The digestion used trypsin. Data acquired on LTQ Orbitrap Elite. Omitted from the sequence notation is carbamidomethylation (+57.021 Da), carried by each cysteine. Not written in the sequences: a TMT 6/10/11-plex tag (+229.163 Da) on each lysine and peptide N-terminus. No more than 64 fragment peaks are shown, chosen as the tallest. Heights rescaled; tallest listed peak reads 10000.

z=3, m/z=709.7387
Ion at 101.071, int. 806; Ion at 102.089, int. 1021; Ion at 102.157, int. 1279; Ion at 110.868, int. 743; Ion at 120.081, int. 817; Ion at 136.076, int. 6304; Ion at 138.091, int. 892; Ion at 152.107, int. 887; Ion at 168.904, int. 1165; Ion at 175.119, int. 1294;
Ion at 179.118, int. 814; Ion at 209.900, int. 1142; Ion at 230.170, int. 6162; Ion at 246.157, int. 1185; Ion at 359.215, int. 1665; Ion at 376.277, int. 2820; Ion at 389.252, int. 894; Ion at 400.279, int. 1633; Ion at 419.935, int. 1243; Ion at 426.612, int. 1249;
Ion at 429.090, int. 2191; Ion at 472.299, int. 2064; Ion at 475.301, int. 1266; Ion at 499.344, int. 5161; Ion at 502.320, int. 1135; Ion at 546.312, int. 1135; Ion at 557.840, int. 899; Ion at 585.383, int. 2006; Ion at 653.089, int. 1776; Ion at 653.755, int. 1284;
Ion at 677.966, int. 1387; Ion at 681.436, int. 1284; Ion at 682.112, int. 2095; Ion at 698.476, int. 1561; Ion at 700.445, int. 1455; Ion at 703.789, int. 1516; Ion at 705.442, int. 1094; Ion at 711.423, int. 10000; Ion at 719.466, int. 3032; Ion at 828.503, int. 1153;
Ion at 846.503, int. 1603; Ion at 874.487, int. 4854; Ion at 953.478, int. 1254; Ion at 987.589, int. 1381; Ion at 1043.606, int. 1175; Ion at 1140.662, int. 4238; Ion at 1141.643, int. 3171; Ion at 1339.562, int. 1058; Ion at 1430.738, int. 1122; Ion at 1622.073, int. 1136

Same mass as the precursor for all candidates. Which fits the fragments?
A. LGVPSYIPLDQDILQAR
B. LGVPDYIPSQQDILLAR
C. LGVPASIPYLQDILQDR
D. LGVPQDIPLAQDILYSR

Choose B, LGVPDYIPSQQDILLAR.

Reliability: 0.99
Fragment matches: y1 = 175.12; y2 = 246.16; y6 = 700.45; y7 = 828.50; b2 = 400.28; b3 = 499.34; b5 = 711.42; b6 = 874.49; b7 = 987.59; immonium Q = 101.07; immonium Y = 136.08; cleaved tag = 230.17